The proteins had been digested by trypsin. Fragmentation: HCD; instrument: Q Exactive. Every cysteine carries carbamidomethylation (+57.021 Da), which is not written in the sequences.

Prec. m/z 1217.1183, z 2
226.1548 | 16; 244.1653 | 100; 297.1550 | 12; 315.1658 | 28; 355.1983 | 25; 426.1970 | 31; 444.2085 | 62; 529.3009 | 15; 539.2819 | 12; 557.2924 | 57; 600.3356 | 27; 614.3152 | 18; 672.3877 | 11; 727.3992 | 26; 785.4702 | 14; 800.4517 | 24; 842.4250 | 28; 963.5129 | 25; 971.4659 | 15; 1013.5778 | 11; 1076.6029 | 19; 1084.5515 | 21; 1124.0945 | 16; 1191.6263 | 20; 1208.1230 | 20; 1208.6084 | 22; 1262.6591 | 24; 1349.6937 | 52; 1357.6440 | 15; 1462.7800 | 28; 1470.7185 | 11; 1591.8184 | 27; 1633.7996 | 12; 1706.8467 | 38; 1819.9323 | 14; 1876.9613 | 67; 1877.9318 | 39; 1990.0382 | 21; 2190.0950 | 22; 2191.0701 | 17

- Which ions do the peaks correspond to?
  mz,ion
244.1653,y2
1876.9613,y17
444.2085,b4
557.2924,b5
1349.6937,y12
1706.8467,y15
426.1970,b4-18
315.1658,b3
1462.7800,y13
842.4250,b8
1591.8184,y14
600.3356,y5
727.3992,b7
963.5129,y8
355.1983,y3-18
800.4517,y7
1262.6591,y11
2190.0950,b20
1208.6084,precursor-17(2+)
1084.5515,b10
1990.0382,y18
1208.1230,precursor-18(2+)
1191.6263,y10
1076.6029,y9
614.3152,b6
226.1548,y2-18
1124.0945,y20(2+)
529.3009,a5
971.4659,b9
1357.6440,b13
1819.9323,y16
297.1550,b3-18
1633.7996,b15
539.2819,b5-18
1470.7185,b14

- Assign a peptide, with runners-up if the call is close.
  ADKEIGLDELSADIYSLNLEPK [0.99]

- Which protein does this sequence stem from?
  Pyruvate dehydrogenase E1 component subunit alpha (PSYICH_LOCUS2013, A0A9P0CGI7), residues 354 to 375.